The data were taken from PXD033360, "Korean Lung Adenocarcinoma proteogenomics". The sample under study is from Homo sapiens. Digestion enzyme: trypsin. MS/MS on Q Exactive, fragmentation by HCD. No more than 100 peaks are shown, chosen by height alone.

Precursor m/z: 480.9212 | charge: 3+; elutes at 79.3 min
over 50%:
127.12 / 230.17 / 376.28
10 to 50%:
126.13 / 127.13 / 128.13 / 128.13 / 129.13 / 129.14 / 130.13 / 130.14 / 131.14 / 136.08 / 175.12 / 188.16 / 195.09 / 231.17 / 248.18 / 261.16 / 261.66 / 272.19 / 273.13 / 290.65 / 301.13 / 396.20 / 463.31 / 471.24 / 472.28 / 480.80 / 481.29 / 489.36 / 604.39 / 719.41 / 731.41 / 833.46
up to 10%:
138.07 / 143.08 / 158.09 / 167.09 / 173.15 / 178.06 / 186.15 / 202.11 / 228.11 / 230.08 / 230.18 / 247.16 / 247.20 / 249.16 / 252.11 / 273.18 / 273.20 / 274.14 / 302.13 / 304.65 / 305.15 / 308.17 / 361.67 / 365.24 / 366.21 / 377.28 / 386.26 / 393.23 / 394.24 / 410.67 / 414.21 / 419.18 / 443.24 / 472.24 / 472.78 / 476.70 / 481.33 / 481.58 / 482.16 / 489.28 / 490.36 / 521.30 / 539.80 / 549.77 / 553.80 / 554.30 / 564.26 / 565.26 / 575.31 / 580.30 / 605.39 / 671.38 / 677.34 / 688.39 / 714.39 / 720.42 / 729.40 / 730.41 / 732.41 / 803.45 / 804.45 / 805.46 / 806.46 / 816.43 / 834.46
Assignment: HYLGHNDDIK(+229.16) - 99%
Modified residues: a TMT 6/10/11-plex tag on K10 | Elemental formula: C61[13C]4H98N17[15N]O19 | Calculated mass: 1439.7360 Da | Precursor error: +4.0 ppm | Matched intensity: 65% | Cleavages seen: 8 of 9 | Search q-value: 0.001 | Protein: Echinoderm microtubule-associated protein-like 2 (EML2, O95834) | Residues: 100-109 | Organism: Homo sapiens | Order not fixed by the main ion series: H1-Y2
Fragment annotation: 230.17 tag ion | 376.28 y1 | 127.12 tag reporter | 489.36 y2 | 131.14 tag reporter | 128.13 tag reporter | 129.13 tag reporter | 129.14 tag reporter | 273.13 a2 | 301.13 b2 | 126.13 tag reporter | 130.13 tag reporter | 127.13 tag reporter | 128.13 tag reporter | 130.14 tag reporter | 396.20 b3-H2O | 231.17 tag ion 13C | 471.24 b4 | 604.39 y3 | 833.46 y5 | 719.41 y4 | 136.08 Y immonium | 377.28 y1 13C | 472.24 b4 13C | 490.36 y2 13C | 834.46 y5 13C | 720.42 y4 13C | 414.21 b3 | 443.24 a4 | 304.65 b5^2+ | 816.43 y5-NH3 | 476.70 b8^2+ | 274.14 a2 13C | 482.16 internal HNDD | 308.17 internal LGH | 605.39 y3 13C | 302.13 b2 13C | 419.18 b7^2+ | 410.67 b7-NH3^2+ | 361.67 b6^2+